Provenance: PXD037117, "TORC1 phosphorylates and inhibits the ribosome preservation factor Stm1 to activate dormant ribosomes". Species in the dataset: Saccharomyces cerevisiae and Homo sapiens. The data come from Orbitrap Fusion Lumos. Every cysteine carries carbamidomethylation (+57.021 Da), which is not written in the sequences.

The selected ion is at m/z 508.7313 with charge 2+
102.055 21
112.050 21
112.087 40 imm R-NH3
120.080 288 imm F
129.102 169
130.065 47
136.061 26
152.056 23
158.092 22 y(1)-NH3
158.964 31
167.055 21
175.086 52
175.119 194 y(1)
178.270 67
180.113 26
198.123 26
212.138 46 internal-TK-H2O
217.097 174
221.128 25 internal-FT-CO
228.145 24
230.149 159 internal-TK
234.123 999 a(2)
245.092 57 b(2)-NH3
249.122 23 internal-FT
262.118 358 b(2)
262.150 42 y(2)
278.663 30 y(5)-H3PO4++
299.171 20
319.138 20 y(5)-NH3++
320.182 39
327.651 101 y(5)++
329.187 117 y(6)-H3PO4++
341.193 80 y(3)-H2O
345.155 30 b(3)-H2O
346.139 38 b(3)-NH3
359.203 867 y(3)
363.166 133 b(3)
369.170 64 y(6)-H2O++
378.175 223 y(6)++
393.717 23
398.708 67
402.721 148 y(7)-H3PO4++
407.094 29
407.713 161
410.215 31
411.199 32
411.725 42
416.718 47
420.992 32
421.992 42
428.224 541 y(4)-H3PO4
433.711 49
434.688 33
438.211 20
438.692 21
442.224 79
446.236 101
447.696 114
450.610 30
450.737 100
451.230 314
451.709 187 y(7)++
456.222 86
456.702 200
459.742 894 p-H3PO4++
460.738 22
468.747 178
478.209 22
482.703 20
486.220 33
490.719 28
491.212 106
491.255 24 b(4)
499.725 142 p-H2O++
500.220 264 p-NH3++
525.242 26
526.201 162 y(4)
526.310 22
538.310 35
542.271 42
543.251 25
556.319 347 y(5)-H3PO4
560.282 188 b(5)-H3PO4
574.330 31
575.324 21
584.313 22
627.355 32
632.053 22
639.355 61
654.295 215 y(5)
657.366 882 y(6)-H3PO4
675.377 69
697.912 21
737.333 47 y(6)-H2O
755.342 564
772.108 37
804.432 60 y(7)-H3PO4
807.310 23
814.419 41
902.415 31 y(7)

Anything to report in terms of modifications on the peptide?
Yes, it has phosphorylation on S5.

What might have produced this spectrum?
1. NFTKS[+79.9663]PSR: 99%

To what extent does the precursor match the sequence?
Computed m/z 508.7317, giving -0.8 ppm error.

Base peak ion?
Assignment for m/z 234.123: a(2), i.e. the first 2 residues (NF), charge 1+, minus CO.

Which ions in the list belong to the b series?
b2, b3 and b4.

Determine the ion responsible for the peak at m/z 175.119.
The ion y(1) accounts for m/z 175.119: the last residue (R), charge 1+.